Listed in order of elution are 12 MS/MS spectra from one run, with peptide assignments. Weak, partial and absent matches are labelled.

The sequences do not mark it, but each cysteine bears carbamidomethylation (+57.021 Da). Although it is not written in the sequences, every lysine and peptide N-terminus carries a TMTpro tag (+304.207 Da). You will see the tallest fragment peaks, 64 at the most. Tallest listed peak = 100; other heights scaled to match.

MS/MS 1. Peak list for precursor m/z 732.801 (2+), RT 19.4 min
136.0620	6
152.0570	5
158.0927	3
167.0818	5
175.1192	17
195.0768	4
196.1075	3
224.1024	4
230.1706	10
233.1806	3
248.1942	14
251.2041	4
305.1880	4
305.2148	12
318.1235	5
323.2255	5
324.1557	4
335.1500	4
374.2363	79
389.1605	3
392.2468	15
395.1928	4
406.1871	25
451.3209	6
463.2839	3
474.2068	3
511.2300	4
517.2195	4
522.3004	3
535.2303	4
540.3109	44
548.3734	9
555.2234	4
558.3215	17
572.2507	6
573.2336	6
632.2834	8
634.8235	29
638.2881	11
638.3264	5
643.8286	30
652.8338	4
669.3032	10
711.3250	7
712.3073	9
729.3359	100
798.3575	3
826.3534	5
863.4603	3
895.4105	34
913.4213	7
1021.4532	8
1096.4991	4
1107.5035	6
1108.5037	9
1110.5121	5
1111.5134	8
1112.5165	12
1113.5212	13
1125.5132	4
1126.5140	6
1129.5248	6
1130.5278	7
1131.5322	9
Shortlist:
* S[+79.9663]PS[+79.9663]PPEACR, almost certain
Bond coverage: 6 of 8
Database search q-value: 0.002
Residues the ladder does not order: S1-S3
Peaks accounted for:
158.0927 → y1-NH3
175.1192 → y1
305.2148 → cleaved tag
318.1235 → y2-NH3
324.1557 → PPE internal
335.1500 → y2
389.1605 → y3-NH3
395.1928 → PPEA internal
406.1871 → y3
517.2195 → y4-H2O
535.2303 → y4
555.2234 → PPEAC internal
632.2834 → y5
638.2881 → b3-H3PO4
711.3250 → y6-H2O
712.3073 → y6-NH3
729.3359 → y6
798.3575 → y7-H3PO4
895.4105 → y8-H3PO4

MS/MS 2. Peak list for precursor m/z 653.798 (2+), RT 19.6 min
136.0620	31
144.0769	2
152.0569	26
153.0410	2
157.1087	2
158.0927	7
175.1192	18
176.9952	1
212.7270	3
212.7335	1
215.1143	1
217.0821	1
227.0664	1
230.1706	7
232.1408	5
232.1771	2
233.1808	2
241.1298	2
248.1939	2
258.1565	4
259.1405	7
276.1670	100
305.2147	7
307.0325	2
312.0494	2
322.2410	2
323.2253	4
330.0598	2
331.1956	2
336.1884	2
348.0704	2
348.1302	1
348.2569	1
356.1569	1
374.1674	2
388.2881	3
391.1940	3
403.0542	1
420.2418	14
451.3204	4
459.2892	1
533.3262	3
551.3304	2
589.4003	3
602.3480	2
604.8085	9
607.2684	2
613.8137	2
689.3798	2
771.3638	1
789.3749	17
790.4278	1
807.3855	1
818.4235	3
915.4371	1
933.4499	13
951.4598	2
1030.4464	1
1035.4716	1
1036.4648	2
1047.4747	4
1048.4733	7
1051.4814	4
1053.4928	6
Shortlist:
* DLS[+79.9663]SEDTR, almost certain
Bond coverage: 6 of 7
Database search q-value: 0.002
Residues the ladder does not order: S4-E5
Peaks accounted for:
157.1087 → y1-H2O
158.0927 → y1-NH3
175.1192 → y1
217.0821 → SE internal
258.1565 → y2-H2O
259.1405 → y2-NH3
276.1670 → y2
305.2147 → cleaved tag
374.1674 → y3-NH3
391.1940 → y3
420.2418 → b1
533.3262 → b2
602.3480 → b3-H3PO4
604.8085 → precursor-H3PO4++
607.2684 → y5
689.3798 → b4-H3PO4
789.3749 → y7-H3PO4
818.4235 → b5-H3PO4
933.4499 → b6-H3PO4

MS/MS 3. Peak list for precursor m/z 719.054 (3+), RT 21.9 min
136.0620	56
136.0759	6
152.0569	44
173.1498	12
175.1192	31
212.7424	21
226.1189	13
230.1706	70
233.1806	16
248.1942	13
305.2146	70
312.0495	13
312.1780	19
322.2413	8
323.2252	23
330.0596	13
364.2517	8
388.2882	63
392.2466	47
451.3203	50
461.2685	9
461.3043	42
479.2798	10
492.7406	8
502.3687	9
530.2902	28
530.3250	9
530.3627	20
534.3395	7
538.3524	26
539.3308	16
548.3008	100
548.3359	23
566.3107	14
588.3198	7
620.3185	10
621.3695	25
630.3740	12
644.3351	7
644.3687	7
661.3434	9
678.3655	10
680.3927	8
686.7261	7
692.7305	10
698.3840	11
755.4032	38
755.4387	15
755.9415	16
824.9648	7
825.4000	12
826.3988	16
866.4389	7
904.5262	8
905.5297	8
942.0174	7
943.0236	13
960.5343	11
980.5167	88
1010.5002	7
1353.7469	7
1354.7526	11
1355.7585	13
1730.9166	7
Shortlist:
* SSS[+79.9663]PKPQGCSK, almost certain
Bond coverage: 8 of 10
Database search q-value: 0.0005
Residues the ladder does not order: P4-K5, P6-Q7
Peaks accounted for:
305.2146 → cleaved tag
364.2517 → a1
392.2466 → b1
451.3203 → y1
461.2685 → b2-H2O
479.2798 → b2
538.3524 → y2
539.3308 → b5-H3PO4++
548.3008 → b3-H3PO4
588.3198 → b5++
680.3927 → b8-H3PO4++
698.3840 → y3
755.4032 → y4
755.4387 → y8++
755.9415 → y8++ iso1
866.4389 → y5-NH3
980.5167 → y6

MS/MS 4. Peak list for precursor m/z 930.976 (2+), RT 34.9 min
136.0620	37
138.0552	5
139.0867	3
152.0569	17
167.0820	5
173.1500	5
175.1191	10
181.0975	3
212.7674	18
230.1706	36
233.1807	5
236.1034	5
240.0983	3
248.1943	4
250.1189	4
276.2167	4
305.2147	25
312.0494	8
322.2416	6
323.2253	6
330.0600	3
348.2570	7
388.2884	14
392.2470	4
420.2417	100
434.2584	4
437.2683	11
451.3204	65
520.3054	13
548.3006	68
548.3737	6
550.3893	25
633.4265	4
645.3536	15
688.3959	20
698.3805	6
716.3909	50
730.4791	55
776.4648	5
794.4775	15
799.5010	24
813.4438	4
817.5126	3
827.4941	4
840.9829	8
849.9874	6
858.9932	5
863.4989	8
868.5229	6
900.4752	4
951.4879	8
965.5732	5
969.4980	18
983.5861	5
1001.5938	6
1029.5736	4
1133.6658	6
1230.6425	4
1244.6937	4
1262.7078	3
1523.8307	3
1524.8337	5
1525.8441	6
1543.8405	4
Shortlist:
* DQPAPSS[+79.9663]PM[+15.9949]VK, almost certain
Bond coverage: 9 of 10
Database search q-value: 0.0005
Residues the ladder does not order: P8-M9
Peaks accounted for:
305.2147 → cleaved tag
392.2470 → a1
420.2417 → b1
451.3204 → y1
520.3054 → a2
548.3006 → b2
550.3893 → y2
633.4265 → y3-CH4SO
645.3536 → b3
688.3959 → a4
698.3805 → b4-H2O
716.3909 → b4
730.4791 → y4-CH4SO
776.4648 → y4-H2O
794.4775 → y4
813.4438 → b5
863.4989 → y5-H3PO4
900.4752 → b6
969.4980 → b7-H3PO4

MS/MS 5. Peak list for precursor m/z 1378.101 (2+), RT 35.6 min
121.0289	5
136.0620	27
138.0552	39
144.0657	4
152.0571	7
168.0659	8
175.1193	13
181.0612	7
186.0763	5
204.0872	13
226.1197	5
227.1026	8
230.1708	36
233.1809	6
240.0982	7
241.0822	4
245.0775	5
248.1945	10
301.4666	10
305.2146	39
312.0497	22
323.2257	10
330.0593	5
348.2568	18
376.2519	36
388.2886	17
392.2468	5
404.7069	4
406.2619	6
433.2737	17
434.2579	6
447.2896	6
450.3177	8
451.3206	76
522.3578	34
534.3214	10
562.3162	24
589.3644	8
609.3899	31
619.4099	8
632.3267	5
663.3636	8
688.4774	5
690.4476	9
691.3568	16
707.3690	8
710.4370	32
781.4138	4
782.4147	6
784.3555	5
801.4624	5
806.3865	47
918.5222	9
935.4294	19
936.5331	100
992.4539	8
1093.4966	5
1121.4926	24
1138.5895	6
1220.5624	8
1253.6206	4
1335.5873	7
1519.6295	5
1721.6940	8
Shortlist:
* AGEEDEGEVDS[+79.9663]DSDPETSAK, almost certain
Bond coverage: 17 of 19
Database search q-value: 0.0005
Residues the ladder does not order: S13-D14, P15-E16
Peaks accounted for:
227.1026 → PE internal
245.0775 → ED internal
305.2146 → cleaved tag
348.2568 → a1
376.2519 → b1
433.2737 → b2
451.3206 → y1
522.3578 → y2
534.3214 → a3
562.3162 → b3
609.3899 → y3
663.3636 → a4
691.3568 → b4
710.4370 → y4
806.3865 → b5
918.5222 → y6-H2O
935.4294 → b6
936.5331 → y6
992.4539 → b7
1093.4966 → a8
1121.4926 → b8
1138.5895 → y8
1220.5624 → b9
1253.6206 → y9
1335.5873 → b10
1519.6295 → b12-H3PO4
1721.6940 → b14-H3PO4

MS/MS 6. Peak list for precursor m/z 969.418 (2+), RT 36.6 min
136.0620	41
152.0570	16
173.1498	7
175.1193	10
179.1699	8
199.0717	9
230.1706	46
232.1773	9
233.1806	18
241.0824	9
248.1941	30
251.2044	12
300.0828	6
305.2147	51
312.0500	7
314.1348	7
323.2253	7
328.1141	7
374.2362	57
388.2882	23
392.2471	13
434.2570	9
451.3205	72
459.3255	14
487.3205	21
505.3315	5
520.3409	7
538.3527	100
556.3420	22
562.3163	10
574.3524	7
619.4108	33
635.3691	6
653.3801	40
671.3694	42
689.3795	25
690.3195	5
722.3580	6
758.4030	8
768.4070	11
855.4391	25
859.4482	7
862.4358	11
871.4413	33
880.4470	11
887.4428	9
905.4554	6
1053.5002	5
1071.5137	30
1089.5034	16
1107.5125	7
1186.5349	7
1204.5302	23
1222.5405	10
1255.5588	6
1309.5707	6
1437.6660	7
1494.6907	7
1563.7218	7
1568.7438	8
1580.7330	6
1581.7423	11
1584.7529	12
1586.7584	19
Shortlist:
* SLS[+79.9663]DS[+79.9663]ESDDSK, more likely than not
* SLS[+79.9663]DSES[+79.9663]DDSK, less likely
* S[+79.9663]LSDS[+79.9663]ESDDSK, less likely
Peaks accounted for for the leading candidate:
305.2147 → cleaved tag
392.2471 → b1
451.3205 → y1
487.3205 → b2-H2O
505.3315 → b2
520.3409 → y2-H2O
538.3527 → y2
574.3524 → b3-H3PO4
635.3691 → y3-H2O
653.3801 → y3
689.3795 → b4-H3PO4
768.4070 → y4
855.4391 → y5
1053.5002 → y7-H3PO4

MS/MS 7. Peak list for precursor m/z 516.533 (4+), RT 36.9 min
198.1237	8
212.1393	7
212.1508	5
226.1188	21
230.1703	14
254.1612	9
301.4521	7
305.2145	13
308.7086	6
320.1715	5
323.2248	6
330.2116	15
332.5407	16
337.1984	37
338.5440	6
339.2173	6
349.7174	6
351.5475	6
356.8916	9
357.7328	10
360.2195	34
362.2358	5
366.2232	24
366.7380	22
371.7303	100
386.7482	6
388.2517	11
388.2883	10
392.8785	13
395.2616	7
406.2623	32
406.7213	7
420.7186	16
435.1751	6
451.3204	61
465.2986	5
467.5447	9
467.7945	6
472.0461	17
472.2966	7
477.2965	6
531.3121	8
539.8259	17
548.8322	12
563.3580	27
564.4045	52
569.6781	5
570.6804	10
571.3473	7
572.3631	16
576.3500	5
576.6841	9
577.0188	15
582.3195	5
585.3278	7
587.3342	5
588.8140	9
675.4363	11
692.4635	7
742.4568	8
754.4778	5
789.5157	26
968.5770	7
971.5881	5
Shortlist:
* TPRT[+79.9663]PRT[+79.9663]PQLK, almost certain
Bond coverage: 7 of 10
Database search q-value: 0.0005
Residues the ladder does not order: P2-R3, P5-T7
Peaks accounted for:
198.1237 → PQ-CO internal
226.1188 → PQ internal
254.1612 → PR internal
305.2145 → cleaved tag
330.2116 → b3++
371.7303 → b4-H3PO4++
386.7482 → y4-NH3++
395.2616 → y4++
406.2623 → b1
420.7186 → b4++
435.1751 → PRT[+79.9663] internal
451.3204 → y1
563.3580 → y7-H3PO4++
564.4045 → y2
588.8140 → b7-H3PO4++
675.4363 → y3-NH3
692.4635 → y3
742.4568 → b4-H3PO4
789.5157 → y4

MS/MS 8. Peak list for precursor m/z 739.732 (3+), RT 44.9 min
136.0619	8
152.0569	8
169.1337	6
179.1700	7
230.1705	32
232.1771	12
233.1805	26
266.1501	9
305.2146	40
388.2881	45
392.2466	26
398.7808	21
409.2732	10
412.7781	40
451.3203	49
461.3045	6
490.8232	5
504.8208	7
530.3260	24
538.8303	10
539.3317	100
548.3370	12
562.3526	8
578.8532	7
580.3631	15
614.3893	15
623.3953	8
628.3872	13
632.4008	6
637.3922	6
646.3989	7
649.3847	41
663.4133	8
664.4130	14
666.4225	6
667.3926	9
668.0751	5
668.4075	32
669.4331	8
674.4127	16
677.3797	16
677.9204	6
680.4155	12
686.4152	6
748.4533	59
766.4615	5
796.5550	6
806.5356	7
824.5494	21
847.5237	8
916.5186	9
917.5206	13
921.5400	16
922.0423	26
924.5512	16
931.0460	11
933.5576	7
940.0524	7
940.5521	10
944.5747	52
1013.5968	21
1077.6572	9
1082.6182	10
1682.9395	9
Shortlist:
* SKPSS[+79.9663]PVVS[+79.9663]EK, almost certain
Bond coverage: 6 of 10
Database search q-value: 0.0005
Residues the ladder does not order: S5-S9
Peaks accounted for:
305.2146 → cleaved tag
392.2466 → b1
412.7781 → b2++
451.3203 → y1
461.3045 → b3++
504.8208 → b4++
539.3317 → b5-H3PO4++
562.3526 → y2-H2O
580.3631 → y2
637.3922 → b7-H3PO4++
649.3847 → y3-H3PO4
677.3797 → b7-H2O++
748.4533 → y4-H3PO4
796.5550 → a2
806.5356 → b2-H2O
824.5494 → b2
847.5237 → y5-H3PO4
944.5747 → y6-H3PO4
1077.6572 → b5-H3PO4

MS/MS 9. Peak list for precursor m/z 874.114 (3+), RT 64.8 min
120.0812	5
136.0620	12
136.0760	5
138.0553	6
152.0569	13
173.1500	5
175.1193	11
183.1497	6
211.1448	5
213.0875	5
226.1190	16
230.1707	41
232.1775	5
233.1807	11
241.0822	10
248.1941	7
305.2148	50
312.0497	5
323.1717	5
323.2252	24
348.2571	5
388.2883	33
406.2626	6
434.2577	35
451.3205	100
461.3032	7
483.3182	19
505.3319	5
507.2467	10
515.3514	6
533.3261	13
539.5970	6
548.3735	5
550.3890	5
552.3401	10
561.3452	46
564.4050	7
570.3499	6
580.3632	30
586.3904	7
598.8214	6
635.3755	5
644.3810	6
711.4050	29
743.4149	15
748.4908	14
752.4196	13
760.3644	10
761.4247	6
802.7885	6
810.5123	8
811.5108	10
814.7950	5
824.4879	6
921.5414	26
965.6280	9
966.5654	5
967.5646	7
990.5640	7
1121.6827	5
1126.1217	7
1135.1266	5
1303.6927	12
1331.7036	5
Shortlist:
* EVKSS[+79.9663]PSES[+79.9663]PLMEK, highly likely
* EVKSS[+79.9663]PS[+79.9663]ESPLMEK, less likely
* EVKS[+79.9663]SPSES[+79.9663]PLMEK, less likely
Bond coverage: 8 of 13
Residues the ladder does not order: S4-S9
Peaks accounted for for the leading candidate:
183.1497 → PL-CO internal
211.1448 → PL internal
305.2148 → cleaved tag
406.2626 → a1
434.2577 → b1
451.3205 → y1
483.3182 → b3++
505.3319 → a2
533.3261 → b2
561.3452 → b5-H3PO4++
580.3632 → y2
711.4050 → y3
824.4879 → y4
921.5414 → y5
965.6280 → b3
990.5640 → y6-H3PO4
1121.6827 → b5-H3PO4
1303.6927 → y9-H3PO4

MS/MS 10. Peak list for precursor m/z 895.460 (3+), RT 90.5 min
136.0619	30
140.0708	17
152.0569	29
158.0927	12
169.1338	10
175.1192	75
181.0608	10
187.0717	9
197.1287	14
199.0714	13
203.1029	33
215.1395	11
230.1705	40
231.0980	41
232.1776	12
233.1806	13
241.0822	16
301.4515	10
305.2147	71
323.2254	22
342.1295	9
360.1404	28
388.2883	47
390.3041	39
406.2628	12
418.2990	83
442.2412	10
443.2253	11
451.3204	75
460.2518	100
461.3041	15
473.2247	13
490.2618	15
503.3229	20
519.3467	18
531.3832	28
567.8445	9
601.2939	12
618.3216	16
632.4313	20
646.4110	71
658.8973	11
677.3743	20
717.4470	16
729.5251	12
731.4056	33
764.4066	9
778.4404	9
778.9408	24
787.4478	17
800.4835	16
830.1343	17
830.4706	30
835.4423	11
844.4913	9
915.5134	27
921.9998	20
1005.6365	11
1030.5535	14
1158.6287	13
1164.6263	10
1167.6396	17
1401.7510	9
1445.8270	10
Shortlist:
* ILDAT[+79.9663]DQES[+79.9663]LELKPTSR, highly likely
Bond coverage: 8 of 16
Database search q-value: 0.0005
Residues the ladder does not order: T5-L10, L12-K13, P14-S16
Peaks accounted for:
158.0927 → y1-NH3
175.1192 → y1
305.2147 → cleaved tag
390.3041 → a1
418.2990 → b1
442.2412 → y4-H2O
443.2253 → y4-NH3
460.2518 → y4
503.3229 → y6++
531.3832 → b2
567.8445 → y7++
646.4110 → b3
658.8973 → y9-H3PO4++
717.4470 → b4
787.4478 → y11-H3PO4++
800.4835 → b5-H3PO4
915.5134 → b6-H3PO4
1005.6365 → y6
1445.8270 → y10-H3PO4

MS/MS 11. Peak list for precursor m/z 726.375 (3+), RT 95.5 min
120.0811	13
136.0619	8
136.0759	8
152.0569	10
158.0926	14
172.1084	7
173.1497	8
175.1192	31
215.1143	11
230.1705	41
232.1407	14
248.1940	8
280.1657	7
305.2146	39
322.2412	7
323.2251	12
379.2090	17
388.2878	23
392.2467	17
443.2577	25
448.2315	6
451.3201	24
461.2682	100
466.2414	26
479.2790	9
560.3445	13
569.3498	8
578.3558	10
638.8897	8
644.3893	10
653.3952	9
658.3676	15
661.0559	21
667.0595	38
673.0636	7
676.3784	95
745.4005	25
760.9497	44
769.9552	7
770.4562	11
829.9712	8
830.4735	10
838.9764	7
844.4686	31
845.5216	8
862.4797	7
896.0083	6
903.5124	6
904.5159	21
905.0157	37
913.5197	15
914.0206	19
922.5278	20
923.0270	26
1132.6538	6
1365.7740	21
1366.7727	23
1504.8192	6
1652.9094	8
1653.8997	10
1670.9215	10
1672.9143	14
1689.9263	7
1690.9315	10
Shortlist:
* SS[+79.9663]PFKVS[+79.9663]PLSFGR, almost certain
Bond coverage: 6 of 12
Residues the ladder does not order: S2-S7, P8-L9
Peaks accounted for:
120.0811 → imm. F
158.0926 → y1-NH3
175.1192 → y1
215.1143 → y2-NH3
232.1407 → y2
305.2146 → cleaved tag
379.2090 → y3
392.2467 → b1
448.2315 → y4-H2O
461.2682 → b2-H3PO4
466.2414 → y4
569.3498 → b5-H3PO4++
638.8897 → y9-H3PO4++
658.3676 → y6-H2O
676.3784 → y6
745.4005 → y7-H3PO4
760.9497 → y11-H3PO4++
844.4686 → y8-H3PO4

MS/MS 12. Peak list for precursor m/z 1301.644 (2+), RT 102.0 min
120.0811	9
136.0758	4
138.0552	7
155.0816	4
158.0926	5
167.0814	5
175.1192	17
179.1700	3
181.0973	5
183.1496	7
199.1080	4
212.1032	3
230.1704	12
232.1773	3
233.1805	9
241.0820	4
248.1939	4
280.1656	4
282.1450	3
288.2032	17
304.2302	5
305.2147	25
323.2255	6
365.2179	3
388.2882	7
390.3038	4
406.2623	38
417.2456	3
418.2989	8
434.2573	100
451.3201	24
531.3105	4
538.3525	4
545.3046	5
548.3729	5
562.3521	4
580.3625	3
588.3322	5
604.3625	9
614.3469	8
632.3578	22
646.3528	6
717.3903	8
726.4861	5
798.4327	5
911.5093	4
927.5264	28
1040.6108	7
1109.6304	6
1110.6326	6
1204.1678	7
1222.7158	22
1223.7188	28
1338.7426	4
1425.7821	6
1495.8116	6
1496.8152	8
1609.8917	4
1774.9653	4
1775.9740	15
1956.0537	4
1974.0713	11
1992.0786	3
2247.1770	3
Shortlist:
* EPTPS[+79.9663]IASDIS[+79.9663]LPIATQELR, highly likely
Bond coverage: 11 of 19
Residues the ladder does not order: P4-S11, P13-I14
Peaks accounted for:
158.0926 → y1-NH3
175.1192 → y1
181.0973 → PT-H2O internal
199.1080 → PT internal
288.2032 → y2
305.2147 → cleaved tag
406.2623 → a1
417.2456 → y3
434.2573 → b1
531.3105 → b2
545.3046 → y4
604.3625 → a3
614.3469 → b3-H2O
632.3578 → b3
646.3528 → y5
717.3903 → y6
798.4327 → b5-H3PO4
911.5093 → b6-H3PO4
927.5264 → y8
1040.6108 → y9
1109.6304 → y10-H3PO4
1110.6326 → y10-H3PO4 iso1
1222.7158 → y11-H3PO4
1223.7188 → y11-H3PO4 iso1
1495.8116 → y14-H3PO4
1496.8152 → y14-H3PO4 iso1

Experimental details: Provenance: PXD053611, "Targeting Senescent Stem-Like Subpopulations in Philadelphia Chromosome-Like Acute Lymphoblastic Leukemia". Organism: Mus musculus. Experimental condition: run type: fraction series; material: leukemia cells from xenograft; health: CRLF2-rearranged Ph-like B-cell acute lymphoblastic leukemia; treatment: ruxolitinib in vivo; extract: TiO2 phosphopeptide enrichment; mixed channels: ruxolitinib 0, 3, 7, 28, 56 days in two xenograft models; fraction: 4. Protease for the digest: trypsin. How were the spectra acquired? On Q Exactive HF, using HCD.